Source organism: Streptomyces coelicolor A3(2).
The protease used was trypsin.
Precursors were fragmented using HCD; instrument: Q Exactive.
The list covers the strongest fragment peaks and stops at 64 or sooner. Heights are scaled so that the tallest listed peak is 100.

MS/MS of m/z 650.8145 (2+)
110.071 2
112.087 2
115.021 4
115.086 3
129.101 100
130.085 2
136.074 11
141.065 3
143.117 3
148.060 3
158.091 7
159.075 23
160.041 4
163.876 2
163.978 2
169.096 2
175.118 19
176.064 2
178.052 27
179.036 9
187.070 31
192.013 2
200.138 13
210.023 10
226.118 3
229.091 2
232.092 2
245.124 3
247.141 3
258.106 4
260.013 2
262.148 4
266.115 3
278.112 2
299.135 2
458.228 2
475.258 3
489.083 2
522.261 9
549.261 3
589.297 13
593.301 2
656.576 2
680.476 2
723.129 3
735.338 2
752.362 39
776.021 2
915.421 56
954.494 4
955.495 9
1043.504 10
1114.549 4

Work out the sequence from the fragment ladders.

The precursor has m/z 650.8145 and charge 2+, which gives a neutral mass of 1299.614 Da.

y series, reading in from the C-terminus, initial value water plus a proton (19.018):
y1 175.118: +156.100 = R
y2 262.148: +87.030 = S
y4 475.258: +213.110 = a gap that may be G + R, or N + V (this step gives no order)
y5 589.297: +114.039 = N
y6 752.362: +163.065 = Y
y7 915.421: +163.059 = Y
y9 1114.549: +199.128 = a gap that may be A + K (this step gives no order)
MH+ - last y ion: 186.07 = a gap that may be W, or A + D, or E + G (this step gives no order)

b ladder, read from the N-terminal end, beginning with a proton (1.007):
b 187.070: +186.063 = a gap that may be W, or A + D, or E + G (this step gives no order)
b 258.106: +71.036 = A
b 549.261: +291.155 = a gap that may be K + Y (this step gives no order)

b 258.106 plus y 915.421 differs from the neutral mass plus two protons by 128.10 = K

Together the steps give (186.063 Da)AKYYN(213.110 Da)SR, with each open stretch written as its mass.

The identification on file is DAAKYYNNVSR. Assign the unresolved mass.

- DA: calculated 186.064, observed 186.063
- NV: calculated 213.111, observed 213.110
Peptide mass: 1299.621 Da (calculated).

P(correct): 0.99
Interpreted peaks: 175.12 is y1 | 262.15 is y2 | 475.26 is y4 | 589.30 is y5 | 752.36 is y6 | 915.42 is y7 | 522.26 is y8^2+ | 1114.55 is y9 | 593.30 is y10^2+ | 187.07 is b2 | 258.11 is b3 | 549.26 is b5 | 158.09 is y1-NH3 | 245.12 is y2-NH3 | 458.23 is y4-NH3 | 735.34 is y6-NH3 | 159.08 is a2 | 200.14 is internal-AK | 229.09 is internal-NN | 278.11 is internal-YN | 112.09 is imm R-NH3 | 136.07 is imm Y